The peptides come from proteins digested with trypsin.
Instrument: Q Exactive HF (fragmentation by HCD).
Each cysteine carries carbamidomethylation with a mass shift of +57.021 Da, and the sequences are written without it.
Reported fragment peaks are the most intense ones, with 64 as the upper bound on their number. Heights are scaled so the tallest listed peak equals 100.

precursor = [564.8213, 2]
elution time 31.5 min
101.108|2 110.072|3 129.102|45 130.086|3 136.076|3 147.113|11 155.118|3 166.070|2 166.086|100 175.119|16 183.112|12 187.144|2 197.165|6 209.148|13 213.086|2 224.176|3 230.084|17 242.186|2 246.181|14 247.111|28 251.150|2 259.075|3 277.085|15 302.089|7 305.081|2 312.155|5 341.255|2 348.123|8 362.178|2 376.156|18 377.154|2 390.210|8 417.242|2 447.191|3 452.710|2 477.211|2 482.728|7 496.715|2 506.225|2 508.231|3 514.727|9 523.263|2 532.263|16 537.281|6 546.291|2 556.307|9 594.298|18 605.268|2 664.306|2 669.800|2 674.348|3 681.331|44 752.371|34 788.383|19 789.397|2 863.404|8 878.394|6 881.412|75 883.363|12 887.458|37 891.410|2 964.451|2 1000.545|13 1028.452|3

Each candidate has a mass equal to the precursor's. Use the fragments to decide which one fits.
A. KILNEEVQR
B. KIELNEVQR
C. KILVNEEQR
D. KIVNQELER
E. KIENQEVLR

Pick D, KIVNQELER.

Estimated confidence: 0.99
Peak labels: 175.119 -> y1+, 417.242 -> y3+, 546.291 -> y4+, 674.348 -> y5+, 788.383 -> y6+, 887.458 -> y7+, 1000.545 -> y8+, 242.186 -> b2+, 341.255 -> b3+, 224.176 -> b2-H2O+, 101.108 -> a1+, 556.307 -> p-NH3++
Likely interfering peptide: VM(ox)EASGFSQR/2 at m/z 564.26, with 247.111 -> b2+, 376.156 -> b3+, 390.210 -> y3+, 447.191 -> b4+, 537.281 -> y4+, 594.298 -> y5+, 681.331 -> y6+, 752.371 -> y7+, 881.412 -> y8+, 1028.452 -> y9+